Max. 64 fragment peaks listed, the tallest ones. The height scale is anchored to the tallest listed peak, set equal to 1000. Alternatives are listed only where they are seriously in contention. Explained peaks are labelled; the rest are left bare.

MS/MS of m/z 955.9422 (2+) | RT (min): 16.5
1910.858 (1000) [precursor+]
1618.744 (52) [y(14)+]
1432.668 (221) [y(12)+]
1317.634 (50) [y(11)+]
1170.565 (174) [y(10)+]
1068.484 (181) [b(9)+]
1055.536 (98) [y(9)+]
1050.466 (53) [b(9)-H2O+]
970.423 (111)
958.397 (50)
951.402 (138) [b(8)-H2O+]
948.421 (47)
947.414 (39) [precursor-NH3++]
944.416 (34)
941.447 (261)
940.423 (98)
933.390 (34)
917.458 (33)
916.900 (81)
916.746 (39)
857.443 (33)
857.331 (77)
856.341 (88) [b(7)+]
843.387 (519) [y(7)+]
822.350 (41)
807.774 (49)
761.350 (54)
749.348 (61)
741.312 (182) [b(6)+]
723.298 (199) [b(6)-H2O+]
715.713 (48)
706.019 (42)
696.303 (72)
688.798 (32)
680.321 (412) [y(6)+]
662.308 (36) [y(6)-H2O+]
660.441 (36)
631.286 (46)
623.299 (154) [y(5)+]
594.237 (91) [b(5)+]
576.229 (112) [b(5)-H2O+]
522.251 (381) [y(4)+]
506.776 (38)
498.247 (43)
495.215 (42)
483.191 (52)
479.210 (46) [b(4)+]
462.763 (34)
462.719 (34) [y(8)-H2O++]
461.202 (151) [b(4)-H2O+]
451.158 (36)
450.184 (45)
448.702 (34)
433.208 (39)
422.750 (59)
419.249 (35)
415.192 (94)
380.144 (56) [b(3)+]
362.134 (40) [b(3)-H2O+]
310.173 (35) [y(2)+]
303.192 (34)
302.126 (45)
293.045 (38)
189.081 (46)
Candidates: {"EYSVDFDIVYGTPDYK": 0.90}
Backbone bonds with an ion: 11 of 15
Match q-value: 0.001
Precursor neutral mass: 1909.870 Da

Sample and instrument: For digestion, trypsin was used. Setup: timsTOF Pro, CID.